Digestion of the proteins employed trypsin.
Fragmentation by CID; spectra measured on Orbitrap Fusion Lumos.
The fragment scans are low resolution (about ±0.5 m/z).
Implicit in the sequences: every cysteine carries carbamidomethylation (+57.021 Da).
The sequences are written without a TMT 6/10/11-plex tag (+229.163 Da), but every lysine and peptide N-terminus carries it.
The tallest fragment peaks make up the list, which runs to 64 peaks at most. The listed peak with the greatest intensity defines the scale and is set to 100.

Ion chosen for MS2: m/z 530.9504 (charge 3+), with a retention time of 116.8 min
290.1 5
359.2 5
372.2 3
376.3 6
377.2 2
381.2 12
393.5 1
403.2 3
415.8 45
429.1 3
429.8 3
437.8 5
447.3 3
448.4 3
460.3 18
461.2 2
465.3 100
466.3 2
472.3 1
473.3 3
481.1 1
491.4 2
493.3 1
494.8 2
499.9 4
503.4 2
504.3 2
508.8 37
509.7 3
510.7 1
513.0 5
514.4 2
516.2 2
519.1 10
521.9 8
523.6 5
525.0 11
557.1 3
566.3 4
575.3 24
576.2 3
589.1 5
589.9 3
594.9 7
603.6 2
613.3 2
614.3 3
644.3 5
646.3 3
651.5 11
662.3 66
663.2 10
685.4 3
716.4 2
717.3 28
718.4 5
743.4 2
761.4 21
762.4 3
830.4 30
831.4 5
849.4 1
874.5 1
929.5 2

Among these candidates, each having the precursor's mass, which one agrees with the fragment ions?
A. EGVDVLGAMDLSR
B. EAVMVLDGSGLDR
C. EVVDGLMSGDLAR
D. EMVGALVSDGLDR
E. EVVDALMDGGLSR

D fits best.

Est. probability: 99%
Peaks accounted for: 290.1 is y2+, 359.2 is b1+, 381.2 is y7++, 403.2 is y3+, 415.8 is b6++, 437.8 is y8++, 460.3 is y4+, 461.2 is y4+ M+1, 465.3 is b7++, 473.3 is y9++, 508.8 is b8++, 525.0 is parent-H2O+++, 566.3 is b9++, 575.3 is y5+, 576.2 is y5+ M+1, 594.9 is b10++, 644.3 is y6-H2O+, 646.3 is b4+, 651.5 is b11++, 662.3 is y6+, 663.2 is y6+ M+1, 717.3 is b5+, 718.4 is b5+ M+1, 743.4 is y7-H2O+, 761.4 is y7+, 762.4 is y7+ M+1, 830.4 is b6+, 831.4 is b6+ M+1, 929.5 is b7+